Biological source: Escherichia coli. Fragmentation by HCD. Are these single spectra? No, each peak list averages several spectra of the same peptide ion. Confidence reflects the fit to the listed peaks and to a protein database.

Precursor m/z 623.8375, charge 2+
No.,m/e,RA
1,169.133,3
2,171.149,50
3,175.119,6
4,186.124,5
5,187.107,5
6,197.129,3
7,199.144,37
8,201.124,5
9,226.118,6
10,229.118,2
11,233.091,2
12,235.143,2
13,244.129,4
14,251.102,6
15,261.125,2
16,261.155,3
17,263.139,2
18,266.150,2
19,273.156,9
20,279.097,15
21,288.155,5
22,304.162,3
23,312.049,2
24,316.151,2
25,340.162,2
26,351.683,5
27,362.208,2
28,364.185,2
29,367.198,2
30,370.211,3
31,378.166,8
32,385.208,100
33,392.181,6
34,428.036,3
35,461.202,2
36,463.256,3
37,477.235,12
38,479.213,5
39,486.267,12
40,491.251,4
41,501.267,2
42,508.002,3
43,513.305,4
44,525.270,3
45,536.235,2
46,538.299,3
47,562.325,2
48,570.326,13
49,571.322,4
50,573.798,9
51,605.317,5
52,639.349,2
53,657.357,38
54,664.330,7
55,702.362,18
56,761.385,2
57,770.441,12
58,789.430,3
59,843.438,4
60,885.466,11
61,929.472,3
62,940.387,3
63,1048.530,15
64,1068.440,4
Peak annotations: a2+ = 171.149 | int. GK = 186.124 | b2+ = 199.144 | int. IS = 201.124 | int. DI = 229.118 | int. VY-CO = 235.143 | int. YD-CO = 251.102 | int. VY = 263.139 | int. PPA = 266.150 | int. SGK = 273.156 | int. YD = 279.097 | y3+ = 288.155 | int. DIS = 316.151 | b3+ = 362.208 | y4-H2O+ = 367.198 | int. SGKP = 370.211 | int. VYD = 378.166 | y4+ = 385.208 | int. YDI = 392.181 | b4+ = 477.235 | int. YDIS = 479.213 | int. VYDI = 491.251 | y5+ = 513.305 | y6+ = 570.326 | y6+ isotope = 571.322 | y7-H2O+ = 639.349 | y7+ = 657.357 | y8+ = 770.441 | y9+ = 885.466 | y10+ = 1048.530
First choice: VVYDISGKPPAT
Match probability: 99%
Modified residues: none
Theoretical neutral mass: 1245.6605 Da